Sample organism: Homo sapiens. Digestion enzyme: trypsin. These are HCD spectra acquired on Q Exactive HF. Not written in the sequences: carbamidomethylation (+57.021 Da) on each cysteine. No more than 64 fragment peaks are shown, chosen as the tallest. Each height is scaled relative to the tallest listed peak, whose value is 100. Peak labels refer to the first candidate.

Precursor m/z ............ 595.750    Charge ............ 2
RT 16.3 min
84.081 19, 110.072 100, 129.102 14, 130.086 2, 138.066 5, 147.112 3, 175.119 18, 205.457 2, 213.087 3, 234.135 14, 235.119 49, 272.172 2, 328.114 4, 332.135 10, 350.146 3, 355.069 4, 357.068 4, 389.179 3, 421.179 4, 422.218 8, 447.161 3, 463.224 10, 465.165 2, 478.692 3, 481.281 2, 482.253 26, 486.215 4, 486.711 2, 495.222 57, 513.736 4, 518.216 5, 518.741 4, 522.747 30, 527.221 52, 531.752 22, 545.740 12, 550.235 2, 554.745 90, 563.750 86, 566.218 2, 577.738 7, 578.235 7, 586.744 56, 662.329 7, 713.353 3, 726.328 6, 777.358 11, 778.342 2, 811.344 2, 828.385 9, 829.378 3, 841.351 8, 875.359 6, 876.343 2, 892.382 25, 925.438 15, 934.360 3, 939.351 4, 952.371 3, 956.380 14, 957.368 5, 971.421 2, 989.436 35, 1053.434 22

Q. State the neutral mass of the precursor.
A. 1189.485 Da, which is the difference m/z − 1.00728 multiplied by 2.

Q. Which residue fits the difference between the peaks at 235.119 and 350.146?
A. The two peaks differ by 115.027; this matches aspartate (D), residue mass 115.027.

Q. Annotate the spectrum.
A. [(84.081, "K-17 immonium"), (110.072, "H immonium"), (175.119, "y1"), (235.119, "b2"), (328.114, "internal PDD"), (332.135, "b3-18"), (350.146, "b3"), (389.179, "y6-64(2+)"), (421.179, "y6(2+)"), (447.161, "b4-18"), (478.692, "y7(2+)"), (495.222, "y8-64(2+)"), (518.216, "y8-18(2+)"), (527.221, "y8(2+)"), (563.750, "precursor-64(2+)"), (586.744, "precursor-18(2+)"), (662.329, "y5-64"), (726.328, "y5"), (777.358, "y6-64"), (841.351, "y6"), (892.382, "y7-64"), (939.351, "y7-17"), (956.380, "y7"), (989.436, "y8-64"), (1053.434, "y8")]

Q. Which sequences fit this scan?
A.
#1 HPDDEM(ox)M(ox)KR (confident)

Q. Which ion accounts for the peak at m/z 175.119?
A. m/z 175.119 corresponds to y1, i.e. the last residue (R), charge 1+.

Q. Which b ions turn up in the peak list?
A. b2 and b3.

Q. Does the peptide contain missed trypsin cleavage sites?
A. Cleavage did not occur after K8; the total is 1.

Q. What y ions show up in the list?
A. y1, y5, y6, y7 and y8.